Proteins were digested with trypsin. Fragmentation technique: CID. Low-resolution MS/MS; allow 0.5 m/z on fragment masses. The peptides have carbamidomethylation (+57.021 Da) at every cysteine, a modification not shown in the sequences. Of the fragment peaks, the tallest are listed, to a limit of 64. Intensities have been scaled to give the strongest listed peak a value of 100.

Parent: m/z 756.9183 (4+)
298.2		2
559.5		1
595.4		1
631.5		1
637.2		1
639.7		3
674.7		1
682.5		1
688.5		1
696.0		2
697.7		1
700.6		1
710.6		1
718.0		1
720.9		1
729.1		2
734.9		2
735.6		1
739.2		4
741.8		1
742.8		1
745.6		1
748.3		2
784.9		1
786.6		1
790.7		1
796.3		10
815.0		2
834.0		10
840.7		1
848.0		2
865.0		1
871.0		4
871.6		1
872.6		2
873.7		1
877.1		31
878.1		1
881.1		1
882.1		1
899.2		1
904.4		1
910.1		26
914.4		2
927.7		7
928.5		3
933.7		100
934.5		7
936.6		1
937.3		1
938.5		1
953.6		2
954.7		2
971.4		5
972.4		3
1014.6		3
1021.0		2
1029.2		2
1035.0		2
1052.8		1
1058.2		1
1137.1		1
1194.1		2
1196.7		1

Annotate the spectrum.
872.6 is y7 | 796.3 is y20³⁺ | 834.0 is y21³⁺ | 877.1 is y22³⁺ | 933.7 is y24³⁺ | 971.4 is y25³⁺ | 639.7 is b6 | 873.7 is y7+i

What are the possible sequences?
LIAVEILNTDLEEAHK(+8)NQILAEFLNR(+10) (secure, 99%)

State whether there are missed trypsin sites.
No missed cleavages.

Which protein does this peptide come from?
Glycosyl transferase group 2 family protein (NWMN_0192, A0A0H3KA99), residues 227 to 252.

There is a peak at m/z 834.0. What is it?
The peak at m/z 834.0 is assigned to y21³⁺, which represents the last 21 residues (ILNTDLEEAHKNQILAEFLNR), charge 3+.

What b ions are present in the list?
b6.